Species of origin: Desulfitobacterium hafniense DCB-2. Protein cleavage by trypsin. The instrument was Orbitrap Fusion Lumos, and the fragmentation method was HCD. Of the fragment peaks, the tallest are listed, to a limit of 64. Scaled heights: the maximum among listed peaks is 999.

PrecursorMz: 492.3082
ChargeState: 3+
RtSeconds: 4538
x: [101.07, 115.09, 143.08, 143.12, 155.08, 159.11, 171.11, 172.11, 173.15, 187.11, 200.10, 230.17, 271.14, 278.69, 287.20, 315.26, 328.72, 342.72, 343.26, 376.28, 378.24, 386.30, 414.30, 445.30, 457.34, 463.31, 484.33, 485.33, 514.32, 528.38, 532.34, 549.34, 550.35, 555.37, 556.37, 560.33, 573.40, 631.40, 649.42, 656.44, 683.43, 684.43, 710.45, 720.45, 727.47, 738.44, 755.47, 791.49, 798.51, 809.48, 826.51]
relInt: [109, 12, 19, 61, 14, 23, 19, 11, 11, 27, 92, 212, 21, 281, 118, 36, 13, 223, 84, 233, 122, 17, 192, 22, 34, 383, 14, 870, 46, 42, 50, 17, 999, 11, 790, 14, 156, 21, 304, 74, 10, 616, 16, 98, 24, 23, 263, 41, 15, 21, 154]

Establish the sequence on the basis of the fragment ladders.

Precursor m/z 492.3082 at 3+ works out to 1473.903 Da neutral mass.

For the y series, read from the C-terminus and start from water plus a proton (19.018):
y1 376.28: +357.26 = K(+229.16)
y2 463.31: +87.03 = S
y3 550.35: +87.04 = S
y4 649.42: +99.07 = V
y5 720.45: +71.03 = A
y6 791.49: +71.04 = A
From the last y ion to the intact peptide (MH+): 683.42 = residues left unassigned

b ladder, starting at 1.007 for a proton, read from the N-terminus:
b1 343.26: +342.25 = L/I with the terminal +229.16
b2 414.30: +71.04 = A
b3 485.33: +71.03 = A
b4 556.37: +71.04 = A
b5 684.43: +128.06 = Q
b6 755.47: +71.04 = A
b7 826.51: +71.04 = A

Calculated mass 1473.892 Da; matched peptide [TMT6plex]-LAAAQAAVSSK[TMT6plex]. The mass differences alone cannot distinguish L from I.

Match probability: 0.99
Interpreted peaks: 101.07 [immonium Q]; 115.09 [internal AA-CO]; 143.08 [internal AA]; 143.12 [internal AV-CO]; 159.11 [internal VS-CO]; 171.11 [internal AV]; 172.11 [internal AQ-CO]; 187.11 [internal VS]; 200.10 [internal AQ]; 230.17 [cleaved tag]; 271.14 [internal AAQ]; 315.26 [a(1)]; 343.26 [b(1)]; 376.28 [y(1)]; 386.30 [a(2)]; 414.30 [b(2)]; 445.30 [y(2)-H2O]; 457.34 [a(3)]; 463.31 [y(2)]; 485.33 [b(3)]; 528.38 [a(4)]; 532.34 [y(3)-H2O]; 550.35 [y(3)]; 556.37 [b(4)]; 631.40 [y(4)-H2O]; 649.42 [y(4)]; 656.44 [a(5)]; 684.43 [b(5)]; 720.45 [y(5)]; 727.47 [a(6)]; 738.44 [b(6)-NH3]; 755.47 [b(6)]; 791.49 [y(6)]; 798.51 [a(7)]; 809.48 [b(7)-NH3]; 826.51 [b(7)]